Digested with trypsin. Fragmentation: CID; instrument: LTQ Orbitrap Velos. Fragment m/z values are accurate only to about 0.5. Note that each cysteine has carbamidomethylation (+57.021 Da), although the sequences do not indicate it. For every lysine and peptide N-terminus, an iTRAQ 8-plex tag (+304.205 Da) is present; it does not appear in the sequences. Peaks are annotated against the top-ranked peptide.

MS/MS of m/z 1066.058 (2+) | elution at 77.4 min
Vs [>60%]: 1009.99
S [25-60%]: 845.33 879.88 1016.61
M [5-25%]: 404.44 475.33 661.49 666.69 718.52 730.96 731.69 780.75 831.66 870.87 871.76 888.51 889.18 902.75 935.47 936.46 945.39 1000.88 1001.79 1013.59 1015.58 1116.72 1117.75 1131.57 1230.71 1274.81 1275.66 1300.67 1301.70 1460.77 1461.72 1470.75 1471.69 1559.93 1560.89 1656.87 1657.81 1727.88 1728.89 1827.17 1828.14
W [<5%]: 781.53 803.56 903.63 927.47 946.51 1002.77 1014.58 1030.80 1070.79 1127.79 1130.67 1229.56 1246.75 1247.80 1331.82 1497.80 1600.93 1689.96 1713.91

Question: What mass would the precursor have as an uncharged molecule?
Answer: The neutral mass is 2130.101 Da, from (m/z − 1.00728) × 2.

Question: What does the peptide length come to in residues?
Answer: It has 17 residues.

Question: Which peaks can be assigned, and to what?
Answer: 1015.58 [y8], 1728.89 [y16 isotope], 1727.88 [y16], 1116.72 [b9], 935.47 [b15++], 404.44 [b1], 1470.75 [y13], 831.66 [b6], 661.49 [b4], 1117.75 [b9 isotope], 1300.67 [y11], 1471.69 [y13 isotope], 718.52 [b5], 1657.81 [y15 isotope], 1656.87 [y15], 902.75 [b7], 475.33 [b2], 1130.67 [y9], 1229.56 [y10], 803.56 [a6], 903.63 [b7 isotope], 1497.80 [b12]

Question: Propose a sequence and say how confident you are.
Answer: VAGEGLAVDYAFSRQPF
Confidence: 99%

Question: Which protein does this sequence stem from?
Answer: AP-3 complex subunit beta (Ap3b2, A0ABK0LE23, Rattus norvegicus), residues 909 to 925.

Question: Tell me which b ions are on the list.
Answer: b1, b2, b4, b5, b6, b7, b9, b12 and b15.